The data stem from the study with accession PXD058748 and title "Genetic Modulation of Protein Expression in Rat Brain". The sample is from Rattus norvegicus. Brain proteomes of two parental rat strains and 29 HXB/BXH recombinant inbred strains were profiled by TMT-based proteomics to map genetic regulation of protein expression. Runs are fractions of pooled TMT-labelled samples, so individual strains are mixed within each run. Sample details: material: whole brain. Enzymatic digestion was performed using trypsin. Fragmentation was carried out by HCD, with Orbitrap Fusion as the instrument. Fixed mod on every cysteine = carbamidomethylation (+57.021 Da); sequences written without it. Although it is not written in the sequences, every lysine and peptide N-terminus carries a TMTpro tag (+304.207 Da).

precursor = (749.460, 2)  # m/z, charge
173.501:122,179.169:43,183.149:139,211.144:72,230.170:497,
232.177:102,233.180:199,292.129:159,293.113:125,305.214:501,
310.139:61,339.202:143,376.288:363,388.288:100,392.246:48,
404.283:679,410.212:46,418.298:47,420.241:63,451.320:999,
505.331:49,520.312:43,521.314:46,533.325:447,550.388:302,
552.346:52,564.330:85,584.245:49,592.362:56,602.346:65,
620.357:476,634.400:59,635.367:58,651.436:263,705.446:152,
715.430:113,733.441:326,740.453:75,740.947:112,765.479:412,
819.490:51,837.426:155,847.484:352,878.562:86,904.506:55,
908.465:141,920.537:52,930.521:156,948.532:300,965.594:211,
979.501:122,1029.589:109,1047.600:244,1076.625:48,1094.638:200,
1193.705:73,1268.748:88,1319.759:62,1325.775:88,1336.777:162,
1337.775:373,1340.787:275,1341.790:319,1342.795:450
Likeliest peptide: VESINTVK (prob. 0.99)
Formula: C54[13C]14H118N12[15N]4O20
Calculated mass: 1496.9059 Da
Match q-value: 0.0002
Measured neutral mass: 1496.905 Da
Order taken from the database: none
Annotated peaks:
tag ion	305.214
a1	376.288
b1	404.283
y1	451.320
a2	505.331
b2	533.325
y2	550.388
a3	592.362
b3-H2O	602.346
b3	620.357
y3	651.436
a4	705.446
b4-H2O	715.430
b4	733.441
precursor-H2O++	740.453
precursor-NH3++	740.947
y4	765.479
a5	819.490
b5	847.484
y5	878.562
a6	920.537
b6-H2O	930.521
b6	948.532
y6	965.594
b7-H2O	1029.589
b7	1047.600
y7-H2O	1076.625
y7	1094.638